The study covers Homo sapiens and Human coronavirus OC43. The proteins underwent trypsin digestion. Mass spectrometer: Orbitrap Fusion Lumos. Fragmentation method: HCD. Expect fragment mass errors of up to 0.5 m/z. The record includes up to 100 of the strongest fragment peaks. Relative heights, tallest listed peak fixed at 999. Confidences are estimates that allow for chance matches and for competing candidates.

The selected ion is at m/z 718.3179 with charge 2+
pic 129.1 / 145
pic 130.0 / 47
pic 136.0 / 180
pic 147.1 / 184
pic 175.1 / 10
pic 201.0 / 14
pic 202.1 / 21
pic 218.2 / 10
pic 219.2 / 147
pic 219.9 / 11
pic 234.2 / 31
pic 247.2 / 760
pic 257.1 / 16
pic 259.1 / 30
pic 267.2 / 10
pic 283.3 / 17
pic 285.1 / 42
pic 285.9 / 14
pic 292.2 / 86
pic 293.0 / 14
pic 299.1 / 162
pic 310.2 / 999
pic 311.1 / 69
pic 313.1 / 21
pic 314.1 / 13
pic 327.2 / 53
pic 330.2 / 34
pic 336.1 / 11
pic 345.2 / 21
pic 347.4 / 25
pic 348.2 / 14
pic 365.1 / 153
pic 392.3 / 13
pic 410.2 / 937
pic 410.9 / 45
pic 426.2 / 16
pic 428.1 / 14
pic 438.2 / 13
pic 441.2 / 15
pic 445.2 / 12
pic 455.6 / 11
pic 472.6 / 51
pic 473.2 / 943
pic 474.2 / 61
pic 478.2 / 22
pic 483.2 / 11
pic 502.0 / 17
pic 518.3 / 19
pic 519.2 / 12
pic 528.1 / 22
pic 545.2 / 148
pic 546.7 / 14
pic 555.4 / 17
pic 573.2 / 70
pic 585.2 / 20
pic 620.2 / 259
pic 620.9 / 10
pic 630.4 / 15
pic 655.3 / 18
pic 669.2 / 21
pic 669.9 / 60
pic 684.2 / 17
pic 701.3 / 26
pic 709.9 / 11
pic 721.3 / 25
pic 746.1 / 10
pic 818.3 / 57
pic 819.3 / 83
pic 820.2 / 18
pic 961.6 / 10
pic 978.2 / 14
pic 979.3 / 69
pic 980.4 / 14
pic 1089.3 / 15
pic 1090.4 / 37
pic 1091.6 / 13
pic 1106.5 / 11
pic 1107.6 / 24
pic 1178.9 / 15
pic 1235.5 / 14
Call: SNGAQC[Carbamidomethyl]PNEMLSK
Chance of being right: 0.98
Chemical formula: C56H94N18O22S2; Error: -1.3 ppm; Cleavages seen: 8 of 12; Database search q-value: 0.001; Source protein: Centrosomal protein of 95 kDa (CEP95, Q96GE4); Species: Homo sapiens
Peak assignments: y1 = 147.1, y2 = 234.2, y3 = 347.4, y4 = 478.2, y6 = 721.3, y7 = 818.3, y7^2 = 410.2, b2 = 202.1, b3 = 259.1, y1-H2O = 129.1, b4-NH3 = 313.1